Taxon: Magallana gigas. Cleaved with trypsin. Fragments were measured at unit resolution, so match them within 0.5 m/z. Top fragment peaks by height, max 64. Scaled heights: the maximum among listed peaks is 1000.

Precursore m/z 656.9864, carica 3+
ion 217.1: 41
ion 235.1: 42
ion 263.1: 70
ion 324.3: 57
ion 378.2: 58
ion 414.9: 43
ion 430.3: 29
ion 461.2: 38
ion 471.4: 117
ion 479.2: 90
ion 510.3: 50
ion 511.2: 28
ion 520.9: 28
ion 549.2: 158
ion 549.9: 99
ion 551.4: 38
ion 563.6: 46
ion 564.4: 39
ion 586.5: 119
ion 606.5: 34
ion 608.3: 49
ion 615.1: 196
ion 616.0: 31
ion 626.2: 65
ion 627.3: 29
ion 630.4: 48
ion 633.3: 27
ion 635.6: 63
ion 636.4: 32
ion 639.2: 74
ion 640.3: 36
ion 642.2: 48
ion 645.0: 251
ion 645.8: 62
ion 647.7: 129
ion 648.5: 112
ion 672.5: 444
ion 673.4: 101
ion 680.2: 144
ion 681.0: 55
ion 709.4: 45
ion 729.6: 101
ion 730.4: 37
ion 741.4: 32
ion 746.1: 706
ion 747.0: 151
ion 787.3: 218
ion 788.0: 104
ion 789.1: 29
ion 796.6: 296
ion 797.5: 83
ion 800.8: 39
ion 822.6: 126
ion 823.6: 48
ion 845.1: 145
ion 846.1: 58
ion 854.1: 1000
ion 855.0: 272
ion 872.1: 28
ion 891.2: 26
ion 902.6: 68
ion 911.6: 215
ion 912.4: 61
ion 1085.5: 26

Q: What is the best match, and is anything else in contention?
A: FDDTFDMGVILREPTGR - confident

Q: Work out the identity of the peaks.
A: a2 = 235.1, b2 = 263.1, b3 = 378.2, y4 = 430.3, b4-H2O = 461.2, y8 2+ = 471.4, b4 = 479.2, y9 2+ = 520.9, y10 2+ = 549.2, y11 2+ = 615.1, b5 = 626.2, b5 isotope = 627.3, y12 2+ = 672.5, b6 = 741.4, y13 2+ = 746.1, y14 2+ = 796.6, y15-H2O 2+ = 845.1, y15 2+ = 854.1, y16 2+ = 911.6

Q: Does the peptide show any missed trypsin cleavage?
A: Missed cleavages: 1; C-terminal to R12.

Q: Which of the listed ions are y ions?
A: y4, y8, y9, y10, y11, y12, y13, y14, y15 and y16.

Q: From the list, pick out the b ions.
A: b2, b3, b4, b5 and b6.